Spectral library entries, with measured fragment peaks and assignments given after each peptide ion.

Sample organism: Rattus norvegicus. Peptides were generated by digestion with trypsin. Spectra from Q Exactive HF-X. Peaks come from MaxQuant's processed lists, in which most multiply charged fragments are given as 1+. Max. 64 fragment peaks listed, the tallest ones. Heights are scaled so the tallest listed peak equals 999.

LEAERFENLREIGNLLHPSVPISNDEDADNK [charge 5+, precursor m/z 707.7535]
* 102.056|72 = Imm-E
* 110.072|446 = Imm-H
* 120.081|105 = Imm-F
* 129.102|171 = y1-H2O+
* 136.074|92
* 147.113|94 = y1+
* 167.082|71 = internal-PS-H2O
* 173.129|133 = internal-IS-CO
* 175.119|107
* 181.109|60
* 183.149|172 = internal-PI-CO
* 185.092|73 = internal-PS
* 192.077|56
* 197.129|53 = internal-VP
* 201.124|56 = internal-IS
* 209.103|182
* 211.144|81 = internal-PI
* 214.155|88
* 215.139|159 = a2+
* 243.134|80 = b2+
* 261.156|185 = y2+
* 266.150|88 = internal-PSV-H2O
* 269.107|66
* 284.160|53 = internal-PSV
* 376.184|70 = y3+
* 447.218|126 = y4+
* 545.325|57
* 562.253|167 = y5+
* 609.274|53 = y11++
* 679.058|95
* 691.290|118 = y6+
* 748.381|61
* 806.338|101
* 828.434|56
* 828.946|59
* 836.433|73 = b14++
* 892.971|150 = b15++
* 893.449|70
* 901.493|62
* 920.363|74 = y8+
* 963.488|310
* 990.390|58
* 1007.390|134 = y9+
* 1008.407|62
* 1148.580|56
* 1173.631|122
* 1174.608|77
* 1217.534|103 = y11+
* 1218.514|53
* 1396.738|70
* 1414.736|999
* 1664.932|101
* 1870.009|78
* 1898.021|575 = b16+
* 1921.986|103
* 2035.080|559 = b17+
* 2201.153|434 = b19-H2O+
* 2219.171|328 = b19+
* 2290.233|309 = a20+
* 2300.222|719 = b20-H2O+
* 2318.238|342 = b20+
* 2890.513|206
* 3256.728|59
* 3325.594|143
Conf.: very strong, 99%

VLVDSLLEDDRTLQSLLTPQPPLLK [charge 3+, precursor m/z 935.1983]
* 101.071|36 = Imm-Q
* 120.081|51
* 129.102|37 = y1-H2O+
* 130.087|30 = y1-NH3+
* 147.113|63 = y1+
* 185.165|458 = a2+
* 201.124|43 = internal-SL
* 203.087|39
* 213.160|462 = b2+
* 226.119|84 = internal-PQ
* 260.197|42 = y2+
* 284.124|46 = internal-VDS-H2O
* 298.140|39 = internal-DSL-H2O
* 302.137|70 = internal-VDS
* 308.197|108 = internal-PPL
* 312.230|28 = b3+
* 316.150|34 = internal-DSL
* 328.182|74
* 393.287|34
* 396.752|26 = y7++
* 397.207|70
* 415.218|84 = internal-LVDS
* 421.282|122 = internal-PPLL
* 427.257|33 = b4+
* 429.235|40 = internal-DSLL
* 439.293|90
* 470.337|73 = y4+
* 496.274|27 = b5-H2O+
* 510.295|49
* 514.294|28 = b5+
* 528.305|74
* 549.376|96
* 567.387|999 = y5+
* 627.380|32 = b6+
* 646.390|36 = internal-PQPPLL
* 655.416|63
* 678.427|30 = y6-NH3+
* 757.451|38
* 792.500|375 = y7+
* 858.401|28
* 893.544|214 = y8+
* 910.570|32
* 927.424|44
* 1006.627|145 = y9+
* 1040.502|53
* 1058.509|25
* 1089.107|36 = y19++
* 1130.613|35
* 1171.593|55
* 1189.653|32
* 1206.729|30 = y11+
* 1208.627|63
* 1247.176|30
* 1257.643|43
* 1356.685|40 = b12+
* 1385.716|25
* 1468.786|44
* 1470.635|25
* 1497.757|39
* 1666.842|25 = b15-H2O+
* 1684.865|28 = b15+
* 2064.135|87 = y18+
* 2177.228|78 = y19+
* 2291.324|25
Conf.: very strong, 99%

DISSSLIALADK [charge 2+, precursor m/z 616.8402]
* 102.056|14
* 104.054|11
* 110.072|58
* 120.081|85
* 129.102|53 = y1-H2O+
* 130.086|33 = y1-NH3+
* 133.061|11
* 136.076|31
* 141.102|46
* 147.077|14
* 147.113|63 = y1+
* 156.102|53
* 157.061|14
* 157.133|15 = internal-IA-CO
* 159.093|20
* 173.129|19
* 175.069|14
* 175.119|19
* 183.113|40
* 183.149|11
* 184.099|11
* 185.129|33 = internal-IA
* 187.145|13
* 201.123|999 = a2+
* 229.118|158 = b2+
* 233.167|21
* 244.087|30
* 262.143|57 = y2+
* 270.144|21
* 288.155|16 = a3+
* 298.138|39 = b3-H2O+
* 298.213|31 = internal-LIA
* 300.159|14
* 314.207|13 = internal-SLI
* 316.150|30 = b3+
* 329.182|12
* 333.178|100 = y3+
* 357.176|41
* 367.245|14
* 371.194|13 = internal-ALAD
* 375.189|42 = internal-ISSS
* 385.261|17
* 428.212|16
* 446.260|101 = y4+
* 460.278|15
* 470.263|11
* 472.277|11
* 488.270|20
* 517.300|135 = y5+
* 523.284|24
* 541.298|27
* 543.313|30
* 559.307|35
* 589.281|18
* 625.283|11
* 627.372|18
* 630.381|85 = y6+
* 742.407|21
* 743.456|43 = y7+
* 830.500|55 = y8+
* 917.526|36 = y9+
* 918.515|16
* 986.533|11
* 1004.562|174 = y10+
Conf.: very strong, 99%

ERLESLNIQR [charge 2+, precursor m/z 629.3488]
* 101.071|26 = Imm-Q
* 102.056|24 = a1+
* 110.072|82
* 112.088|18 = Imm-R-NH3
* 113.071|11
* 115.087|17
* 116.071|11
* 120.081|36
* 129.102|56
* 130.086|27
* 136.075|34
* 141.102|14
* 147.113|43
* 158.092|21 = y1-NH3+
* 175.119|147 = y1+
* 201.123|13
* 207.117|13
* 225.096|25
* 226.119|16
* 227.102|14
* 236.067|13
* 249.120|12
* 251.110|42
* 253.093|65
* 268.140|14 = b2-H2O+
* 269.124|82 = b2-NH3+
* 272.173|28
* 286.150|63 = b2+
* 294.183|18
* 303.177|14 = y2+
* 325.154|20
* 364.206|13
* 382.212|13 = b3-NH3+
* 399.244|11
* 416.264|11 = y3+
* 513.276|12 = y4-NH3+
* 528.276|25 = b4+
* 530.302|22 = y4+
* 551.267|10
* 601.331|12
* 611.302|13
* 612.318|17
* 615.313|13 = b5+
* 621.332|17
* 643.385|16 = y5+
* 706.347|18
* 728.385|15 = b6+
* 730.417|72 = y6+
* 751.331|29
* 842.436|80 = b7+
* 859.464|55 = y7+
* 927.522|26 = a8+
* 928.510|10
* 955.517|33 = b8+
* 972.548|86 = y8+
* 1004.509|15
* 1055.596|19
* 1083.578|35 = b9+
* 1111.627|27 = y9-NH3+
* 1128.648|124 = y9+
* 1239.678|124
* 1257.689|999 = prec+
Conf.: very strong, 99%

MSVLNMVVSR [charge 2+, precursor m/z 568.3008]
* 101.072|41
* 104.054|107 = Imm-M
* 110.072|55
* 120.081|149
* 129.102|999
* 130.086|115
* 136.076|195
* 146.063|45
* 147.113|191
* 169.098|31
* 175.119|94 = y1+
* 183.149|252
* 185.165|701
* 186.124|107
* 187.144|131
* 191.086|51 = a2+
* 199.107|37
* 201.070|75 = b2-H2O+
* 201.123|27
* 204.134|27
* 209.163|27
* 211.144|109
* 213.160|153
* 215.139|67
* 219.072|58
* 219.122|52
* 228.134|31
* 229.119|32
* 244.164|27
* 260.196|57
* 262.148|47 = y2+
* 265.127|36
* 267.116|53
* 283.140|354
* 294.180|76
* 300.141|215 = b3-H2O+
* 312.192|126
* 318.147|32 = b3+
* 361.220|40 = y3+
* 374.241|42
* 396.225|36
* 414.234|33 = internal-SVLN
* 460.289|68 = y4+
* 542.332|181
* 591.334|58 = y5+
* 601.366|67
* 701.357|29
* 702.350|32
* 705.374|218 = y6+
* 818.453|235 = y7+
* 821.443|50
* 821.956|36
* 840.391|55
* 890.434|63
* 908.468|74
* 917.533|81 = y8+
* 936.457|32
* 942.490|27
* 958.454|49
* 1004.547|129 = y9+
* 1071.540|32
* 1100.578|85
* 1172.571|56
* 1431.756|41
Conf.: very strong, 99%